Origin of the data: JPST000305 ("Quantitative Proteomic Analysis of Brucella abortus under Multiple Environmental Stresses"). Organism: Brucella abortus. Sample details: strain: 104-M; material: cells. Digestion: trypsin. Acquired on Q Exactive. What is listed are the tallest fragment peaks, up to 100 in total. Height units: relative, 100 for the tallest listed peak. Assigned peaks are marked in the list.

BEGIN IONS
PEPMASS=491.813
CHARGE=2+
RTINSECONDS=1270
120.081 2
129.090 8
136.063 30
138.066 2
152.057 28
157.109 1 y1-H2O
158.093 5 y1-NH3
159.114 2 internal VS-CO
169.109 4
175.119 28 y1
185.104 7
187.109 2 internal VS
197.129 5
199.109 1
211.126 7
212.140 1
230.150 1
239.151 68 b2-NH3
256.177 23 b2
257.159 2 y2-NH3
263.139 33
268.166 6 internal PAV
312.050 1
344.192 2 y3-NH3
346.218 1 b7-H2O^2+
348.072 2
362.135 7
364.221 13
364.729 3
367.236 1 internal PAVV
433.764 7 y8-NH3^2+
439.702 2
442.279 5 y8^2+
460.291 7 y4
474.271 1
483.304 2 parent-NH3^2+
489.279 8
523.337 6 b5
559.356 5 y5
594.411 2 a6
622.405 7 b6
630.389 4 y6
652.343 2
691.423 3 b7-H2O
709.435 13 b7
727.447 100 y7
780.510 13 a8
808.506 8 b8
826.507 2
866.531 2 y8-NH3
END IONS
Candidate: VRPAVVSVR
Confidence in the match: confident, 99%
Modifications: none
Formula: C43H79N15O11
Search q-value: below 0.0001
Protein's organism: Brucella abortus
Observed mass: 981.611 Da
Order not shown by the fragments: none